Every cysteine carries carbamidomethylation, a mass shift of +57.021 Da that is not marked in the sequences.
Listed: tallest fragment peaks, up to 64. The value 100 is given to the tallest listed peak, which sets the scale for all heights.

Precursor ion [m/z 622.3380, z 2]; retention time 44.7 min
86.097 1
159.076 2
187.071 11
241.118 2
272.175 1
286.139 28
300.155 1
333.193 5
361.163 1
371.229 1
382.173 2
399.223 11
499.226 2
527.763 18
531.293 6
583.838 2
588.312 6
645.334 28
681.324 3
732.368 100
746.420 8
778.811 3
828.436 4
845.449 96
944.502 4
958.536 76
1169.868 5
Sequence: DAVLLSGGPTWK
Confidence in the match: almost certain, 99%
Elemental formula: C57H90N14O17 | Error: +0.5 ppm | Matched intensity: 87% | Bonds covered: 8 of 11 | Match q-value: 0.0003 | Observed mass: 1242.661 Da
Peak assignments: [(86.097, "immonium L/I"), (159.076, "a(2)+"), (187.071, "b(2)+"), (286.139, "b(3)+"), (333.193, "y(2)+"), (371.229, "a(4)+"), (399.223, "b(4)+"), (531.293, "y(4)+"), (588.312, "y(5)+"), (645.334, "y(6)+"), (732.368, "y(7)+"), (845.449, "y(8)+"), (958.536, "y(9)+")]

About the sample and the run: enzyme=trypsin. MS/MS acquired on Q Exactive.